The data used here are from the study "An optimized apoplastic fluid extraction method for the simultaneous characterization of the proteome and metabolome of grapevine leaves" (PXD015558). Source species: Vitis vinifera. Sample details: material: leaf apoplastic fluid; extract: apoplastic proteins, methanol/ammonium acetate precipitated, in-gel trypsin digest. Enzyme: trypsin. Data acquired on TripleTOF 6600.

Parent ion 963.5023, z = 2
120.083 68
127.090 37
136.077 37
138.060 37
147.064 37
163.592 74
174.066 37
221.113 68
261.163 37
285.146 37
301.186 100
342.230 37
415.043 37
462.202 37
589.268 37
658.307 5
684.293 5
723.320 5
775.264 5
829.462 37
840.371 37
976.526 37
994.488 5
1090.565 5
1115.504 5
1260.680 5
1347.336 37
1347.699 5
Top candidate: TFSGSVSGINFSLASGLPGK 90%
PTMs: none
Elemental formula: C86H136N22O28
Theoretical neutral mass: 1924.9894 Da
Matched intensity: 25%
Backbone bonds with an ion: 7 of 19
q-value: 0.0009
Measured neutral mass: 1924.990 Da
Order taken from the database: T1-V6, S12-L17, P18-K20
Annotated peaks: 285.146 int. GIN, 301.186 y3, 723.320 b8, 829.462 y9, 976.526 y10, 1090.565 y11, 1260.680 y13, 1347.699 y14